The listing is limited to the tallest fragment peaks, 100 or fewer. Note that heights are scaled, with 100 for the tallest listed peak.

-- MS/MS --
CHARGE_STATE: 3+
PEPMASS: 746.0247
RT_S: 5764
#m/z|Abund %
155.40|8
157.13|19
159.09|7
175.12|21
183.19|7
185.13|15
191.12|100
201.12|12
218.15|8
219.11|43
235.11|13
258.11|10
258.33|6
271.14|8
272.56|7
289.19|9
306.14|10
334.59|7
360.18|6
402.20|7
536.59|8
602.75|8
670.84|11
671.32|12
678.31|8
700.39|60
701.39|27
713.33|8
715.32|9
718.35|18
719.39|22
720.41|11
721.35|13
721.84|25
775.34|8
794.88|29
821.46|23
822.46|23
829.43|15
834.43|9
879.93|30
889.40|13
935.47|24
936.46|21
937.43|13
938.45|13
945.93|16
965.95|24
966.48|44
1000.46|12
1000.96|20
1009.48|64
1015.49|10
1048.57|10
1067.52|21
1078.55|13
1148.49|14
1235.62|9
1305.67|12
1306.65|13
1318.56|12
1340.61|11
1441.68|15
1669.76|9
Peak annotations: Imm-W (159.09); a2+ (191.12); b2+ (219.11); internal FS (235.11); b3+ (306.14); y10++ (670.84); y5+ (700.39); y11++ (721.35); y12++ (794.88); y6+ (829.43); y14++ (879.93); y16++ (965.95); y7+ (966.48); y17-H2O++ (1000.46); y17-NH3++ (1000.96); y17++ (1009.48); y8+ (1067.52); y9-H2O+ (1235.62); y10+ (1340.61); y11+ (1441.68)
Peptide candidates:
1. AFSGDGLFTSWTHEPNWRK - 0.99
Chemical formula: C103H142N28O29; Error: +1.1 ppm; Explained intensity: 50%; Bond coverage: 10 of 18; Source protein: Bifunctional cytochrome P450/NADPH--P450 reductase (BATR1942_01195, A0ABN3Z921); Residues: 82-100; Precursor neutral mass: 2235.052 Da; Order not fixed by the main ion series: A1-F2, G4-D5, G6-L7, S10-W11, P15-K19

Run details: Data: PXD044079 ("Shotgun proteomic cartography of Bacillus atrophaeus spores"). The material is from Bacillus atrophaeus ATCC 9372. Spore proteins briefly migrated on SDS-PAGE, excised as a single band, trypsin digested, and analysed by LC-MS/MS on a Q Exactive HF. Experimental condition: strain: ATCC 9372; material: spores; extract: SDS-PAGE single band, trypsin digest. Proteolysis: trypsin. Mass spectrometer used: Q Exactive HF.